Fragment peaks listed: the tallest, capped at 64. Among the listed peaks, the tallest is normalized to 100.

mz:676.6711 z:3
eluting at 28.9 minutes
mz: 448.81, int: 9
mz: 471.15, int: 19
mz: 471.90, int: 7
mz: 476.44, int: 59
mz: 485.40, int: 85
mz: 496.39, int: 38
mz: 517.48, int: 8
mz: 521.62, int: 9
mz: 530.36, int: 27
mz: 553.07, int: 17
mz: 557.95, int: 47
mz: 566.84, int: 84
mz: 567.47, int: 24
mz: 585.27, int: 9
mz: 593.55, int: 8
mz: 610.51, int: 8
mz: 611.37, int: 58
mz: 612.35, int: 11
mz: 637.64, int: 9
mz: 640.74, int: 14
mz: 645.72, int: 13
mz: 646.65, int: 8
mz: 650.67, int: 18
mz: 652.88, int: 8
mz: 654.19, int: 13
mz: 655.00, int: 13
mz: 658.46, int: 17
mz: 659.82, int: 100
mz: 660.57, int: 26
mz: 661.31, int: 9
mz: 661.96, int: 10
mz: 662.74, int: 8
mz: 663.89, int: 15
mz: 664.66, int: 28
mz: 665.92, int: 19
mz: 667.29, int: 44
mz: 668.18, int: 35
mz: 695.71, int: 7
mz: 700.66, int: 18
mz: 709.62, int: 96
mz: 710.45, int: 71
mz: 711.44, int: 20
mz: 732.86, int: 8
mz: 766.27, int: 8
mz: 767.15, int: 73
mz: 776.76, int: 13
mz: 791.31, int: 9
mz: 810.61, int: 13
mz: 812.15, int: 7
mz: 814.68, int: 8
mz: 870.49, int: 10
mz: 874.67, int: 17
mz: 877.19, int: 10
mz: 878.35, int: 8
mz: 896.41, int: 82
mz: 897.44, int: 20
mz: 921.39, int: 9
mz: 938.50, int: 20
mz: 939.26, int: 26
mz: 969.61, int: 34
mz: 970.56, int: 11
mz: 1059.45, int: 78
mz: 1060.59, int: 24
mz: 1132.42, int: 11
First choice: HK[Label:13C(6)]EPSGGGGGVYWVDSQQK[Label:13C(6)] (confidence 0.99)
Modified residues: a heavy SILAC label on K2 and a heavy SILAC label on K19 | Error: +0.7 ppm | Measured neutral mass: 2026.991 Da
Ions assigned: b11-H2O^2 = 476.44 | b11^2 = 485.40 | y4 = 496.39 | b12-H2O^2 = 557.95 | b12^2 = 566.84 | b5 = 585.27 | y5 = 611.37 | y5 iso1 = 612.35 | b13^2 = 659.82 | b14^2 = 709.62 | y15^2 = 766.27 | b15^2 = 767.15 | b16^2 = 810.61 | y16^2 = 814.68 | b10 = 870.49 | b17^2 = 874.67 | y7 = 896.41 | y7 iso1 = 897.44 | b18^2 = 938.50 | b11 = 969.61 | b11 iso1 = 970.56 | y8 = 1059.45 | y8 iso1 = 1060.59 | b12 = 1132.42

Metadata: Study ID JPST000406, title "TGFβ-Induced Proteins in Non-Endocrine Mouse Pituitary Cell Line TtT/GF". This one is from Mus musculus. Experimental condition: strain: TtT/GF; material: cultured cells; silac mix: vehicle (light) and TGFβ (heavy); fraction: fraction 13. The peptides result from digestion with trypsin. Instrument used: LTQ Orbitrap. The fragment scans are low resolution (about ±0.5 m/z).